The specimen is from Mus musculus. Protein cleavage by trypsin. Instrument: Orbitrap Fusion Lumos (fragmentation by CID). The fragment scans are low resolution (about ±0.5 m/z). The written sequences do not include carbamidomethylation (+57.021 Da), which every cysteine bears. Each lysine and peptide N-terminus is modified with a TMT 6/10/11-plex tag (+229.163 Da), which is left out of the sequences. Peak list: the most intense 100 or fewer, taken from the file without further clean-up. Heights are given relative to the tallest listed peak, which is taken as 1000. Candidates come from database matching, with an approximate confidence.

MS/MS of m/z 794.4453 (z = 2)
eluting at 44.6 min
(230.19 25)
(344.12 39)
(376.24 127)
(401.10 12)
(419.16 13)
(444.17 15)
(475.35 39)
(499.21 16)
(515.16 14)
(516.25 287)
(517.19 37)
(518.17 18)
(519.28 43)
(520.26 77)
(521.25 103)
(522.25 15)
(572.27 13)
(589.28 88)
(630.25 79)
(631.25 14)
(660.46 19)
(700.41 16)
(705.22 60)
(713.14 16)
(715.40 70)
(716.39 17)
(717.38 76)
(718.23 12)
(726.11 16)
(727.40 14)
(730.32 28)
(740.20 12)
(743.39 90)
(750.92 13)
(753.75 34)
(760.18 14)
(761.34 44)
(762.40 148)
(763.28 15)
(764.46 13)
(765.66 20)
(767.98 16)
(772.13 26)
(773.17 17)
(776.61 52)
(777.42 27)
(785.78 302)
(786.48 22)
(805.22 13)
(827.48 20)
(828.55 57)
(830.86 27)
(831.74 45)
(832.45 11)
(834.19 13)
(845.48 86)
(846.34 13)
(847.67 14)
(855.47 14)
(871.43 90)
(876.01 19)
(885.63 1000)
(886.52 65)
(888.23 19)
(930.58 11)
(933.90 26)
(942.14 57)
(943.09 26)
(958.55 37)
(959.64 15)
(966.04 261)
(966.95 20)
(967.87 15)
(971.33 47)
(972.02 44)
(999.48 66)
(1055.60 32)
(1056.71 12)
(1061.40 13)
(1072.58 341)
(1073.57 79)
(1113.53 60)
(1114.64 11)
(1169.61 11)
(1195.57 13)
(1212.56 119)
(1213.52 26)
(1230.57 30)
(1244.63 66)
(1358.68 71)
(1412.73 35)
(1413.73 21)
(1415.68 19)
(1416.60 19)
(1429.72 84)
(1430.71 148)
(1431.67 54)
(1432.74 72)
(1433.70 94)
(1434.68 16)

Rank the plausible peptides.
#1 NGDNIQQNVK	very strong, 99%

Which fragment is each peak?
344.12: b1 | 376.24: y1 | 475.35: y2 | 516.25: b3 | 517.19: b3 isotope | 589.28: y3 | 630.25: b4 | 631.25: b4 isotope | 715.40: a5 | 717.38: y4 | 718.23: y4 isotope | 743.39: b5 | 785.78: p-H2O++ | 827.48: y5-H2O | 845.48: y5 | 846.34: y5 isotope | 871.43: b6 | 958.55: y6 | 959.64: y6 isotope | 999.48: b7 | 1055.60: y7-NH3 | 1056.71: y7-NH3 isotope | 1072.58: y7 | 1073.57: y7 isotope | 1113.53: b8 | 1114.64: b8 isotope | 1212.56: b9 | 1213.52: b9 isotope | 1244.63: y9

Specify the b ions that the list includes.
b1, b3, b4, b5, b6, b7, b8 and b9.